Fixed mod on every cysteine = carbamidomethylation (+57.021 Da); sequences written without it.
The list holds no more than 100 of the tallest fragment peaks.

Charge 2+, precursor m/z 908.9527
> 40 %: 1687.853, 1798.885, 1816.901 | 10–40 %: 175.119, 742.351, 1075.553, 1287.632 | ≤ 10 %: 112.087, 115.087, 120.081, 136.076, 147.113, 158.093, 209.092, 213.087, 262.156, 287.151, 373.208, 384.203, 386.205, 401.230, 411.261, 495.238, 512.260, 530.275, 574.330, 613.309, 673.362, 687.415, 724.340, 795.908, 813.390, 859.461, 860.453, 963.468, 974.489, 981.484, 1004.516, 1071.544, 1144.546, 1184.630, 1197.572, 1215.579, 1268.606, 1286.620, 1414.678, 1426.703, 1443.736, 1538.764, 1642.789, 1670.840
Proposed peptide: EPFRPDAPAYAAQVER - 99%
Precursor neutral mass: 1815.891 Da
Fragment ions: 1816.901 (p); 1687.853 (y15); 1075.553 (y10); 1287.632 (y12); 742.351 (b6); 175.119 (y1); 1004.516 (y9); 724.340 (b6-H2O); 613.309 (int. PFRPD); 120.081 (immonium F); 530.275 (b4); 1215.579 (b11); 512.260 (b4-H2O); 136.076 (immonium Y); 1642.789 (b15); 1426.703 (y13-NH3); 1144.546 (b10); 1670.840 (y15-NH3); 1268.606 (b12-H2O); 1443.736 (y13); 963.468 (b9-H2O); 401.230 (int. PFR); 1286.620 (b12); 213.087 (int. PD); 813.390 (b7); 1197.572 (b11-H2O); 673.362 (y6); 795.908 (y14++); 112.087 (immonium R-NH3); 158.093 (y1-NH3); 1414.678 (b13); 981.484 (b9); 386.205 (y3-NH3); 209.092 (b2-H2O)

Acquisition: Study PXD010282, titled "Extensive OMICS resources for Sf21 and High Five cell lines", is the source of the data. The study's record names Spodoptera frugiperda and Trichoplusia ni. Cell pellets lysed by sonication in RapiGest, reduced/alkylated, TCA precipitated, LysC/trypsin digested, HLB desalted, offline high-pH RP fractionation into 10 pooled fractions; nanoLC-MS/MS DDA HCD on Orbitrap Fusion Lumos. Sample details: strain: Sf21; material: cells; extract: tryptic peptides, high pH reversed-phase prefractionated; method: MaxQuant Andromeda peak list, HCD FTMS. Digest: trypsin. Fragments with a clear isotope pattern were recalculated as singly charged ions.